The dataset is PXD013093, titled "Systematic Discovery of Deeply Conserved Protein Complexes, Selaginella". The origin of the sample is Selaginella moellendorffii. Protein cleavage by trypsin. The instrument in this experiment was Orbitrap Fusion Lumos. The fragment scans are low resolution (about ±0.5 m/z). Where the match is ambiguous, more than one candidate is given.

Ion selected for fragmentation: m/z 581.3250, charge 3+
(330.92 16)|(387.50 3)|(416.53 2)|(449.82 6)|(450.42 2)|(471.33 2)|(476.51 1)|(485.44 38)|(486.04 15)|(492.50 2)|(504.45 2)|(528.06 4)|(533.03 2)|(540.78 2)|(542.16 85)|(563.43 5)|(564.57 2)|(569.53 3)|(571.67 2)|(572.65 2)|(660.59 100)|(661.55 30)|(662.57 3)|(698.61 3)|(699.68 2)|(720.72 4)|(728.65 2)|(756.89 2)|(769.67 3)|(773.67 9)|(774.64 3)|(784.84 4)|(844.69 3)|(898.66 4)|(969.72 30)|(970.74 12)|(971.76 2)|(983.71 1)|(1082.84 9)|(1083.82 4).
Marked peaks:
mz,ion
416.53,y3+
563.43,y4+
660.59,y5+
330.92,y5++
773.67,y6+
387.50,y6++
844.69,y7+
698.61,b6+
769.67,b7+
898.66,b8+
449.82,b8++
969.72,b9+
485.44,b9++
1082.84,b10+
542.16,b10++
720.72,b13++
784.84,b14++
533.03,b10-H2O++
564.57,y4+ 13C
661.55,y5+ 13C
699.68,b6+ 13C
774.64,y6+ 13C
970.74,b9+ 13C
1083.82,b10+ 13C
Putative peptide: DRVDVLAEALPFIQR
Match confidence: 99%
Close rivals: none close
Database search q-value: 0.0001
Order not shown by the fragments: D1-L6